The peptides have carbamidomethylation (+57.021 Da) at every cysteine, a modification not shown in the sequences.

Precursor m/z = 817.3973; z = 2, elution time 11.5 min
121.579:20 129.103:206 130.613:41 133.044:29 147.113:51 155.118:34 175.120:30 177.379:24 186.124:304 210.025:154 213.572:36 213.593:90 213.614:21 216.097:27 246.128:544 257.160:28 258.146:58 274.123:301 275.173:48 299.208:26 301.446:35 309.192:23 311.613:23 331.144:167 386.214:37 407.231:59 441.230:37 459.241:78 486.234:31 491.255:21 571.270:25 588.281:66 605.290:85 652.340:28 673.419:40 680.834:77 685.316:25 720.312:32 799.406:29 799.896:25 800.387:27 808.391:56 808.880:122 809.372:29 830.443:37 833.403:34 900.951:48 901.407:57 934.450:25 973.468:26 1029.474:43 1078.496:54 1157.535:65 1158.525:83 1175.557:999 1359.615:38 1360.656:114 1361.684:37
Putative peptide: CIGKPGSTLDNSEQK [99%]
PTMs: only the fixed ones
Elemental formula: C66H112N20O26S
Calculated mass: 1632.7777 Da
Mass error: +1.4 ppm
Species: Danio rerio
Precursor neutral mass: 1632.780 Da
Residues whose order the peaks leave open: C1-I2, G6-S7, S12-E13
Interpreted peaks:
121.579 20 unknown
129.103 206 y1-H2O
130.613 41 unknown
133.044 29 a1
147.113 51 y1
155.118 34 unknown
175.120 30 unknown
177.379 24 unknown
186.124 304 GK internal
210.025 154 unknown
213.572 36 unknown
213.593 90 unknown
213.614 21 unknown
216.097 27 unknown
246.128 544 a2
257.160 28 y2-H2O
258.146 58 y2-NH3
274.123 301 b2
275.173 48 y2
299.208 26 IGK internal
301.446 35 unknown
309.192 23 unknown
311.613 23 unknown
331.144 167 b3
386.214 37 unknown
407.231 59 unknown
441.230 37 b4-H2O
459.241 78 b4
486.234 31 unknown
491.255 21 y4
571.270 25 PGSTLD internal
588.281 66 y11^2
605.290 85 y5
652.340 28 y12^2
673.419 40 unknown
680.834 77 y13^2
685.316 25 unknown
720.312 32 y6
799.406 29 unknown
799.896 25 unknown
800.387 27 unknown
808.391 56 prec-H2O^2
808.880 122 prec-NH3^2
809.372 29 unknown
830.443 37 unknown
833.403 34 y7
900.951 48 unknown
901.407 57 unknown
934.450 25 y8
973.468 26 unknown
1029.474 43 unknown
1078.496 54 y10
1157.535 65 y11-H2O
1158.525 83 y11-NH3
1175.557 999 y11
1359.615 38 b13
1360.656 114 y13
1361.684 37 unknown

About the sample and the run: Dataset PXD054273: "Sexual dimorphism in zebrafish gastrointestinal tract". Species: Danio rerio. Sample conditions: material: gastrointestinal tract. Proteolytic enzyme: trypsin. For these measurements the instrument was Q Exactive HF and fragmentation was done by HCD.